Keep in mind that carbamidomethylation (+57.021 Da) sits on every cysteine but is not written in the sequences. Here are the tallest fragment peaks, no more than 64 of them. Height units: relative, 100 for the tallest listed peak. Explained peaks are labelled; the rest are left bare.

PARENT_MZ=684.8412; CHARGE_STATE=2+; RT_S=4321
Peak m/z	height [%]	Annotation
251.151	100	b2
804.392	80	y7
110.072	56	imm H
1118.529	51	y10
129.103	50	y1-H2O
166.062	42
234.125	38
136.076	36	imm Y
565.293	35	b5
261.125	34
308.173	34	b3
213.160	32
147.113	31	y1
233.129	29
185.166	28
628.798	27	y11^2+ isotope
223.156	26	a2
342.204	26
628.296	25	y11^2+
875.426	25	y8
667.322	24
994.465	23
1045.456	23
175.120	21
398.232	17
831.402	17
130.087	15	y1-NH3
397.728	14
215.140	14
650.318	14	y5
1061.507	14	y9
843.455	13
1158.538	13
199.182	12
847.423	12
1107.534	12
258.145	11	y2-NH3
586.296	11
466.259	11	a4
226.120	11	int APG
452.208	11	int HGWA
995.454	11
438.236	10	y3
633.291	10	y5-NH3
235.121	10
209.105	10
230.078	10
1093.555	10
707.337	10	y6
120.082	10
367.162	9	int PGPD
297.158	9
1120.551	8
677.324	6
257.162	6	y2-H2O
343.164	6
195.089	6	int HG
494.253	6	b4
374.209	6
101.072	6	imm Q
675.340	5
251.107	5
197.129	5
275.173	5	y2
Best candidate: LHGWAPGPDYQK (firm)
PTMs: none
Elemental formula: C64H89N17O17
Calculated monoisotopic mass: 1367.6622 Da
Share of listed intensity explained: 56%
Precursor neutral mass: 1367.668 Da

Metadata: Organism of origin: Homo sapiens. The sample: material: cell line; clinical group: cervical cancer; strain: ME180C13. The enzyme used for digestion was trypsin. Frag. method: HCD.